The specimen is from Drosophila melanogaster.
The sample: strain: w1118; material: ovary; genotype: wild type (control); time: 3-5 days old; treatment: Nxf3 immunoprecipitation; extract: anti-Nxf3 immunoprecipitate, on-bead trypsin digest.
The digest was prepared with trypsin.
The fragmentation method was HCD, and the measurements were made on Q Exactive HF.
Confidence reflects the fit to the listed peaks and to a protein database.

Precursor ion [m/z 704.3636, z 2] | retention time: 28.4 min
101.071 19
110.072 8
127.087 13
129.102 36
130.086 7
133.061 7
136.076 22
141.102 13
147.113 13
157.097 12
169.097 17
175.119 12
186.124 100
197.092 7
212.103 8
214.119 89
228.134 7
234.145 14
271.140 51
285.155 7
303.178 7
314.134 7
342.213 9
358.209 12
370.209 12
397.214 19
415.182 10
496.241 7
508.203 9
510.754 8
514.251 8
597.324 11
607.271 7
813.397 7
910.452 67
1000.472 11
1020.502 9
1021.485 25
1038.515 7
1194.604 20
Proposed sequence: NVGVQPSETVYSK
Certainty: 99%
Precursor mass error: +6.0 ppm | Residues the ladder does not order: N1-V2, S7-E8, T9-Y11
Peak annotations: imm. Q 101.071, y(1)-H2O 129.102, y(1)-NH3 130.086, imm. Y 136.076, y(1) 147.113, int VG 157.097, a(2) 186.124, b(2)-NH3 197.092, b(2) 214.119, int VQ 228.134, y(2) 234.145, b(3) 271.140, int GVQ 285.155, int PSE 314.134, a(4) 342.213, b(4) 370.209, int PSET 415.182, y(9)-H2O(2+) 510.754, int PSETV 514.251, y(5) 597.324, y(7) 813.397, y(8) 910.452, y(9)-H2O 1020.502, y(9)-NH3 1021.485, y(9) 1038.515, y(11) 1194.604